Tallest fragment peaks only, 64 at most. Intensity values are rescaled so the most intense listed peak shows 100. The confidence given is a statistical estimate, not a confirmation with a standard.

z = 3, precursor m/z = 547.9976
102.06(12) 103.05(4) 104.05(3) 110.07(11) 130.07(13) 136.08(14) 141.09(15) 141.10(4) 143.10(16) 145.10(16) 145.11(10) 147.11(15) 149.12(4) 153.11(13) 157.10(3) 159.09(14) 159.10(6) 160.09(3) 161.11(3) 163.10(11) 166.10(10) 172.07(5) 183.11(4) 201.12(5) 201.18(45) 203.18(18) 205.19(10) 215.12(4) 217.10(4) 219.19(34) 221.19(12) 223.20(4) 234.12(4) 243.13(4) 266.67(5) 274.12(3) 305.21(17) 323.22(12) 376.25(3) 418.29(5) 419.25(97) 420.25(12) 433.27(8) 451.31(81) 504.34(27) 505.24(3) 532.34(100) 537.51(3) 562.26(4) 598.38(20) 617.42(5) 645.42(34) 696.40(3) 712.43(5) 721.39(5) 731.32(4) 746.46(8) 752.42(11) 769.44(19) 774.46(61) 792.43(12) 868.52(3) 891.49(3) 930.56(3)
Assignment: (itraq8)-NLLEVGNFK(itraq8) - 0.99
Elemental formula: C61[13C]14H124N18[15N]2O20 | Precursor mass error: -0.1 ppm | Share of listed intensity explained: 55% | Bond coverage: 8 of 8 | Precursor neutral mass: 1640.971 Da
Interpreted peaks: y(1) at 451.31 | y(2) at 598.38 | y(3) at 712.43 | y(4) at 769.44 | y(5) at 868.52 | b(1) at 419.25 | b(2) at 532.34 | b(3) at 645.42 | b(4) at 774.46 | b(6) at 930.56 | y(4)-17 at 752.42 | a(2) at 504.34 | a(3) at 617.42 | a(4) at 746.46 | internal VG at 157.10 | internal GN at 172.07 | internal LE at 243.13 | imm(E) at 102.06 | tag ion at 305.21

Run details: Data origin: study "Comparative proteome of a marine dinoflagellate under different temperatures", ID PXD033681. Sample species: Prorocentrum donghaiense. The study asks how temperature changes the proteome of the marine dinoflagellate Prorocentrum donghaiense. Cultures were acclimated semi-continuously at 19, 22, 25 and 28 °C, and two biological replicates per temperature were combined in one iTRAQ 8-plex set that was fractionated before LC-MS/MS. Recorded for this sample: material: cells; medium: K medium in filtered seawater (30 psu); itraq mix: 19, 22, 25 and 28 °C, two biological replicates each. Proteins were subjected to digestion with trypsin. Spectra were acquired by HCD fragmentation; the instrument was Q Exactive.